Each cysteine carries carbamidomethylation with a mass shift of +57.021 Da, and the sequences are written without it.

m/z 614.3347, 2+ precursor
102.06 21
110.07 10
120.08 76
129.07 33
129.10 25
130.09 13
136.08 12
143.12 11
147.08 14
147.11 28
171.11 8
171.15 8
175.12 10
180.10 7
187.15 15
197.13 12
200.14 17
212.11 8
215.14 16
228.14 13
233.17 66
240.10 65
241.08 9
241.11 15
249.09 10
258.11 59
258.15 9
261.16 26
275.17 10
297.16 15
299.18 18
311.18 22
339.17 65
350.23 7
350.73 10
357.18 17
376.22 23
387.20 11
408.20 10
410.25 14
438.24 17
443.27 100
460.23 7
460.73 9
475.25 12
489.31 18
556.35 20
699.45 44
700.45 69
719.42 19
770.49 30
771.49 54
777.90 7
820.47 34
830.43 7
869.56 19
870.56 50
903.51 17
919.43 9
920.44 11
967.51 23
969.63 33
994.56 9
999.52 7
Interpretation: FLM(ox)TYLPAQK (prob. 99%)
Modifications: oxidation on M3; Elemental formula: C58H90N12O15S; Error: +14.6 ppm; From protein: tRNA-specific 2-thiouridylase MnmA (mnmA, A0AAW9K9J1); Position in protein: 215-224; Organism: Carnobacterium maltaromaticum
Annotated peaks: 443.27 y4 | 120.08 immonium F | 233.17 a2 | 820.47 y7 | 147.11 y1 | 261.16 b2 | 129.10 y1-18 | 967.51 y8 | 556.35 y5 | 719.42 y6 | 903.51 y8-64 | 297.16 internal PAQ | 410.25 internal LPAQ | 130.09 y1-17 | 475.25 y8-18^2+ | 136.08 immonium Y | 408.20 b3 | 275.17 y2 | 258.15 y2-17

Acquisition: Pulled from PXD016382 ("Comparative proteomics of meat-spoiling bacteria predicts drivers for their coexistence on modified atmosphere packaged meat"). Conditions of this sample: material: bacterial cells; medium: meat simulation medium; time: exponential growth phase. The enzyme used for digestion was trypsin. Mass spectrometer: Q Exactive HF-X. Fragmentation method: HCD.